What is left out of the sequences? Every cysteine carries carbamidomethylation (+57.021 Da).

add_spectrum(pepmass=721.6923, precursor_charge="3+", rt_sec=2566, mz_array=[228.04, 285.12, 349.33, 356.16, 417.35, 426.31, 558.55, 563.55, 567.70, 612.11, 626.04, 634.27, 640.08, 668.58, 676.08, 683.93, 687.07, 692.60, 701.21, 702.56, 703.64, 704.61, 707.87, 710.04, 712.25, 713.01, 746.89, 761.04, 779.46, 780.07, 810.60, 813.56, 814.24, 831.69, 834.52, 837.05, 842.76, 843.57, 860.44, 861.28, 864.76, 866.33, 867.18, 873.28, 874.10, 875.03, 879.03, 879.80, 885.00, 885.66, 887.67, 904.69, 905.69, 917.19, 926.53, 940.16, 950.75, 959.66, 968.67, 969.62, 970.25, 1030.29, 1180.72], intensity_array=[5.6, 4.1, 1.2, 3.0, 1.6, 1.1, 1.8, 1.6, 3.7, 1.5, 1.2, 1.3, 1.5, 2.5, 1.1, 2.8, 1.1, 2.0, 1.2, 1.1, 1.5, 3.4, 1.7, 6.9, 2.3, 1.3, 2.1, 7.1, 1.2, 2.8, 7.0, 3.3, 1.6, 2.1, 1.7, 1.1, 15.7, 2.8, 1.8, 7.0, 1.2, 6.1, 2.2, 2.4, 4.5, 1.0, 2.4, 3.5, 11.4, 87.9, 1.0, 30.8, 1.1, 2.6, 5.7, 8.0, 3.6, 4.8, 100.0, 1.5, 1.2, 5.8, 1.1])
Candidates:
1. NLGASTVNAGYPVDHLHPGPF: 99%
Elemental formula: C98H143N27O29
Precursor error: +0.3 ppm
Backbone bonds with an ion: 7 of 20
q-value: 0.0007
Cleavage: one end was not made by the enzyme
Order taken from the database: N1-L2, S5-V7, N8-A9, Y11-H17, P18-F21
Annotation:
  668.58 y_12++
  761.04 y_14++
  904.69 y_17++
  940.16 y_18++
  968.67 y_19++
  228.04 b_2
  285.12 b_3
  356.16 b_4
  885.66 b_10
  874.10 b_17++

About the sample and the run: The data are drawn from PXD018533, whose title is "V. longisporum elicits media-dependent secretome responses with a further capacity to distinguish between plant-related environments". This sample is of Verticillium longisporum origin. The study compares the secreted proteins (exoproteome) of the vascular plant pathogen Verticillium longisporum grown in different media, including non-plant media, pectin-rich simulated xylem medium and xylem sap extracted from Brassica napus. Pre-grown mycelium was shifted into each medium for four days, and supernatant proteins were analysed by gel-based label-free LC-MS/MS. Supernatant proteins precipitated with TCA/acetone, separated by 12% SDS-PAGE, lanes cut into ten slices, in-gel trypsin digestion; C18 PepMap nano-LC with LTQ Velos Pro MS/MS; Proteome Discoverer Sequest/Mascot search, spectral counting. Conditions of this sample: strain: Vl43; material: culture supernatant (exoproteome); medium: simulated xylem medium; time: 4 days in test medium after 4 days pre-culture. Protease used: trypsin. Acquired on LTQ Orbitrap Velos with CID. MS2 resolution: low (0.5 m/z tolerance).